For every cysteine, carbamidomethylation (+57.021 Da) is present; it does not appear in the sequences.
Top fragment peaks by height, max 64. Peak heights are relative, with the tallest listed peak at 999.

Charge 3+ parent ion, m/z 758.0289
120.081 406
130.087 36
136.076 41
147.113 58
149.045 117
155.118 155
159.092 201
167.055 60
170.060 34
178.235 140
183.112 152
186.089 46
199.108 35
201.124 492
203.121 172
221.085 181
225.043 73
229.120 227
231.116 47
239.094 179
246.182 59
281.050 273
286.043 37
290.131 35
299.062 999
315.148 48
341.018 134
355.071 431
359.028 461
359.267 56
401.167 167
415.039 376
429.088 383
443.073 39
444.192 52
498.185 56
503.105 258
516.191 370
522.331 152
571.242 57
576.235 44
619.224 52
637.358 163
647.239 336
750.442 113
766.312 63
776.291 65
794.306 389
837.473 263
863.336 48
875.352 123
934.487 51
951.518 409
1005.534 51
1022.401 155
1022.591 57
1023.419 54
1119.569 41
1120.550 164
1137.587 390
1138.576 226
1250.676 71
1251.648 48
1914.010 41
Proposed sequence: EVPTSDDMFIDANSLDYLVK, probability 0.99
Mods: none
Molecular formula: C100H154N22O36S
Intensity explained: 40%
Bonds covered: 12 of 19
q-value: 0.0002
Protein: Transforming acidic coiled-coil-containing protein 2-like (LOC113498922, A0A7E5W2Z2)
Location: 107-126
Protein's organism: Trichoplusia ni
Precursor neutral mass: 2271.065 Da
Order taken from the database: E1-V2, P3-M8, D11-A12
Assignments:
147.113	y1+ +K
246.182	y2+ +V
359.267	y3+ +L
522.331	y4+ +Y
637.358	y5+ +D
750.442	y6+ +L
837.473	y7+ +S
951.518	y8+ +N
1137.587	y10+ +DA
1250.676	y11+ +I
229.120	b2+ +EV
875.352	b8+
130.087	y1-NH3+
934.487	y8-NH3+
1005.534	y9-NH3+
1119.569	y10-H2O+
1120.550	y10-NH3+
201.124	a2+
401.167	internal PTSD
516.191	internal PTSDD
647.239	internal PTSDDM
120.081	Imm-F
136.076	Imm-Y

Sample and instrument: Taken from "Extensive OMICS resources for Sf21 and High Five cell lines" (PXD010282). Species in the dataset: Spodoptera frugiperda and Trichoplusia ni. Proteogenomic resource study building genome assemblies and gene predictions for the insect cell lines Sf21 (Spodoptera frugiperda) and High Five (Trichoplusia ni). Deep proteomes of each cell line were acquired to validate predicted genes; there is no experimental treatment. The sample: strain: High Five; material: cells; extract: tryptic peptides, high pH reversed-phase prefractionated; method: MaxQuant Andromeda peak list, HCD FTMS. Enzyme: trypsin. Multiply charged fragments may be listed at their singly charged m/z, since the data were charge-deconvoluted.